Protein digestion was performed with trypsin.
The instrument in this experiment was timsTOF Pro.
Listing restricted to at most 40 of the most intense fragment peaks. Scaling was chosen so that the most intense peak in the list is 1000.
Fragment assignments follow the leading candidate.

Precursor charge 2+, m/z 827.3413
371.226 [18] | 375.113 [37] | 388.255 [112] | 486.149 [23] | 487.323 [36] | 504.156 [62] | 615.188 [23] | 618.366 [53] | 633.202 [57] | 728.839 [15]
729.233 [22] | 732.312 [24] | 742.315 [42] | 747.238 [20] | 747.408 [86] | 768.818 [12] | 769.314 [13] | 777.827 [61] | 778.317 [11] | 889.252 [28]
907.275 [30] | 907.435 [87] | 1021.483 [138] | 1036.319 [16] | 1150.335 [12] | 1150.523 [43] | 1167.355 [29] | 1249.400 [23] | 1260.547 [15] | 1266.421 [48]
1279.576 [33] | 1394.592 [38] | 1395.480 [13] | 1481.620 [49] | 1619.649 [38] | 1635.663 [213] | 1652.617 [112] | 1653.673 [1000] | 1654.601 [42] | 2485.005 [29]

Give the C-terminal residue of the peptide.
K (lysine).

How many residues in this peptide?
14 residues in total.

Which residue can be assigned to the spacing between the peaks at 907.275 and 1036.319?
Difference 129.044, in line with glutamate (E) (residue mass 129.043).

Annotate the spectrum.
{"388.255": "y3 +QLK", "487.323": "y4 +V", "618.366": "y5 +M", "747.408": "y6 +E", "907.435": "y7 +C(cam)", "1021.483": "y8 +N", "1150.523": "y9 +E", "1279.576": "y10 +E", "1394.592": "y11 +D", "1481.620": "y12 +S", "375.113": "b4", "504.156": "b5 +E", "633.202": "b6 +E", "747.238": "b7 +N", "907.275": "b8 +C(cam)", "1036.319": "b9 +E", "1167.355": "b10 +M", "1266.421": "b11 +V", "371.226": "y3-NH3", "732.312": "y12-H2O^2", "486.149": "b5-H2O", "615.188": "b6-H2O", "729.233": "b7-H2O", "889.252": "b8-H2O", "1150.335": "b10-NH3", "1249.400": "b11-NH3", "1653.673": "precursor"}

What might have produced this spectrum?
DGSDEENC(cam)EMVQLK
Match confidence: 0.99

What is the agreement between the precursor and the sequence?
The mass error is +1.4 ppm, as the calculated m/z is 827.3402.

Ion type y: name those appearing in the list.
y3, y4, y5, y6, y7, y8, y9, y10, y11 and y12.

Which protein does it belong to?
EGF-like domain-containing protein (A0A8C7SEL4, Oncorhynchus mykiss), residues 511 to 524 (shared; other genes: 5).